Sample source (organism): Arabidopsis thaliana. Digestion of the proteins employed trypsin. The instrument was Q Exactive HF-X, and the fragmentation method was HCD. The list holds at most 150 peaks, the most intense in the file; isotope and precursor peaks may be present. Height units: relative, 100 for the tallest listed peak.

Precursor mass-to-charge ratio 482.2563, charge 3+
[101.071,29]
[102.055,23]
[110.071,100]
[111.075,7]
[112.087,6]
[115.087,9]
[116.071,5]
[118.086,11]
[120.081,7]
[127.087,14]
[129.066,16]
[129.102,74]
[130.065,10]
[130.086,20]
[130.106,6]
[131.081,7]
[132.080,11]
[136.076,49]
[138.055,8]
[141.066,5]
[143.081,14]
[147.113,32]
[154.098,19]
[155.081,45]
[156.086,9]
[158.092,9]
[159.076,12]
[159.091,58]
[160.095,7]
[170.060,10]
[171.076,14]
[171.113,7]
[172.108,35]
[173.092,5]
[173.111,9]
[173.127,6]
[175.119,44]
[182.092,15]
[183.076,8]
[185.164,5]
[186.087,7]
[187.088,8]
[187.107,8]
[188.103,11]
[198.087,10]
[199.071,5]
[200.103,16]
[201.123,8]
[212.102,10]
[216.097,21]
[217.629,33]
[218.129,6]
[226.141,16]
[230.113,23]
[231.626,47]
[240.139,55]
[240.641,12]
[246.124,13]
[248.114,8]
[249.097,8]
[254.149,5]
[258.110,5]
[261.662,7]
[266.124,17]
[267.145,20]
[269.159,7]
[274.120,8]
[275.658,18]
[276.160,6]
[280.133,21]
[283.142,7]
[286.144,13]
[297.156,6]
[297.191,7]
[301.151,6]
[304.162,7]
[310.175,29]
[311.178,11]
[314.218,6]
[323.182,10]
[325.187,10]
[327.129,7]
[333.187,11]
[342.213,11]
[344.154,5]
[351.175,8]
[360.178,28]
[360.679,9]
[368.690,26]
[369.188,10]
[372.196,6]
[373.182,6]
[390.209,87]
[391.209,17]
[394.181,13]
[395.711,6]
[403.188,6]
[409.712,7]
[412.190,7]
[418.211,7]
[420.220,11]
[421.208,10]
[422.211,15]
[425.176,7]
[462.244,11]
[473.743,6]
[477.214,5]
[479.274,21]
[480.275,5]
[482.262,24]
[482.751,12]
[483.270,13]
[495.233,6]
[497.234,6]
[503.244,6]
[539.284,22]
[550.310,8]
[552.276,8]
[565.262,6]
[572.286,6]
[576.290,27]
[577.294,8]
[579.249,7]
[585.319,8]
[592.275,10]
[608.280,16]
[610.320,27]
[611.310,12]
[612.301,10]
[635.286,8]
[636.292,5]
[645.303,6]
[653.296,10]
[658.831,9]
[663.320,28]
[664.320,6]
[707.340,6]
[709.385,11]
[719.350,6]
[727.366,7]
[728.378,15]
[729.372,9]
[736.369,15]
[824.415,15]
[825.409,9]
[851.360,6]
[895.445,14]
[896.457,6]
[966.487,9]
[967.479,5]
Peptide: KGGVHAADVATQYK
Certainty: 99%
Could also be: none found
Chemical formula: C63H101N19O20
Precursor error: +0.0 ppm
Share of listed intensity explained: 40%
Residues the ladder does not order: G2-V4, T11-Q12
Fragment assignments: imm(Q) at 101.071, imm(H) at 110.071, imm(H) M+1 at 111.075, y1-H2O at 129.102, y1-NH3 at 130.086, y1-H2O M+1 at 130.106, imm(Y) at 136.076, y1 at 147.113, b5-NH3(2+) at 231.626, b5(2+) at 240.139, b5(2+) M+1 at 240.641, int AAD at 258.110, b6-NH3(2+) at 267.145, b6(2+) at 275.658, b6(2+) M+1 at 276.160, int ATQ-H2O at 283.142, int ATQ at 301.151, y2 at 310.175, y2 M+1 at 311.178, a4 at 314.218, b4-NH3 at 325.187, b4 at 342.213, int GGVH at 351.175, b8-NH3(2+) at 360.178, b8-NH3(2+) M+1 at 360.679, b8(2+) at 368.690, b8(2+) M+1 at 369.188, b9-NH3(2+) at 409.712, y3-H2O at 420.220, y3-NH3 at 421.208, b5-NH3 at 462.244, b5 at 479.274, b5 M+1 at 480.275, y4 at 539.284, b6 at 550.310, y10(2+) at 552.276, y5 at 610.320, y13(2+) at 658.831, y6 at 709.385, b8-NH3 at 719.350, b8 at 736.369, y7 at 824.415, y8 at 895.445, y9 at 966.487